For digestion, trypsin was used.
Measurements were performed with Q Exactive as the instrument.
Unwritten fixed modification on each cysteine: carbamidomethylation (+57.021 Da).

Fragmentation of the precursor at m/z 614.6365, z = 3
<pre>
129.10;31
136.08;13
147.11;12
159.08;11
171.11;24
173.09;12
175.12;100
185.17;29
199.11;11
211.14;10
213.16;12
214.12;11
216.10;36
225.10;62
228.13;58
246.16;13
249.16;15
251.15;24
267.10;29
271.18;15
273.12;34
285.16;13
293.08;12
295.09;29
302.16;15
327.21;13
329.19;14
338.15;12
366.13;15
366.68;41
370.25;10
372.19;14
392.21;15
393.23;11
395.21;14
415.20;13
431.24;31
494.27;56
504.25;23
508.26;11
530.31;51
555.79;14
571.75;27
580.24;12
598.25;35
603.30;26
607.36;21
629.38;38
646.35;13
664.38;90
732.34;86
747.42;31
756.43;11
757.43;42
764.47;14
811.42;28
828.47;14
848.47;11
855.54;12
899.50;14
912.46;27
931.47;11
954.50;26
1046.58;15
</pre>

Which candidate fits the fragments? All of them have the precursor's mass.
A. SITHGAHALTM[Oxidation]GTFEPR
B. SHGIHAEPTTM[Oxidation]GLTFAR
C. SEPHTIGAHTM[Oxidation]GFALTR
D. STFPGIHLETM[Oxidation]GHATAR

B

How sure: secure, 99%
Interpreted peaks: 175.12 (y1); 225.10 (b2); 246.16 (y2); 302.16 (b6++); 366.68 (b7++); 393.23 (y3); 395.21 (b4); 415.20 (b8++); 494.27 (y4); 555.79 (y10++); 603.30 (b6); 607.36 (y5); 664.38 (y6); 732.34 (b7); 747.42 (y7-CH4SO); 811.42 (y7); 848.47 (y8-CH4SO); 912.46 (y8)